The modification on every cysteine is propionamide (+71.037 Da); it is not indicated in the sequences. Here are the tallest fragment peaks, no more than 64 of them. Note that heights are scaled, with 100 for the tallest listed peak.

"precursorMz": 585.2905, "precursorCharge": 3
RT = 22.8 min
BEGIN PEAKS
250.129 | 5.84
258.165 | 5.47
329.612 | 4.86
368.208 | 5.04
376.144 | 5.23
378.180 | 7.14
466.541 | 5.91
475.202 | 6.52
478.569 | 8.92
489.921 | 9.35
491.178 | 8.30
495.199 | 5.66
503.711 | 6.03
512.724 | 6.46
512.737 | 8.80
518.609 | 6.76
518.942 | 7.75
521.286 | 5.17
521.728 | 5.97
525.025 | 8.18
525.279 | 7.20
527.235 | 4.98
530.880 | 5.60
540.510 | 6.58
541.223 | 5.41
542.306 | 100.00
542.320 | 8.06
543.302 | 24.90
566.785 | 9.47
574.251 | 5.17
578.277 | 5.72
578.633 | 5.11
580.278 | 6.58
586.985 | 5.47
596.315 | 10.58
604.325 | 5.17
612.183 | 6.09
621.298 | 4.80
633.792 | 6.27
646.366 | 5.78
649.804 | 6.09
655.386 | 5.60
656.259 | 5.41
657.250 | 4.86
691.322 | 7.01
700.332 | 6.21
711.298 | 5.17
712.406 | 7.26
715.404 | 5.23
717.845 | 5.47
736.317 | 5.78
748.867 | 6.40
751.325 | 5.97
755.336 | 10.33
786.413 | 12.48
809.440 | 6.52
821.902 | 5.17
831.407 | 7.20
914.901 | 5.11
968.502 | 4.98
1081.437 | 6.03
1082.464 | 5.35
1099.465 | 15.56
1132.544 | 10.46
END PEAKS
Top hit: EHLESASSNSGIPAAQR
Conf.: tentative
Lower-ranked matches: none close
Observed mass: 1752.850 Da
Assigned peaks: 542.306 is y5, 655.386 is y6, 712.406 is y7, 521.728 is b10++, 1099.465 is b11, 525.279 is y5-NH3, 736.317 is b7-H2O, 512.724 is b10-H2O++, 1081.437 is b11-H2O, 541.223 is b11-H2O++, 376.144 is SSNS internal

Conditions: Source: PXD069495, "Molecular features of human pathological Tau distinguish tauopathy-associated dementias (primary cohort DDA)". The sample was obtained from Homo sapiens. Conditions of this sample: material: cerebral cortex; clinical group: chronic traumatic encephalopathy; extract: sarkosyl-insoluble fraction. Enzyme: trypsin. Source instrument: timsTOF Pro.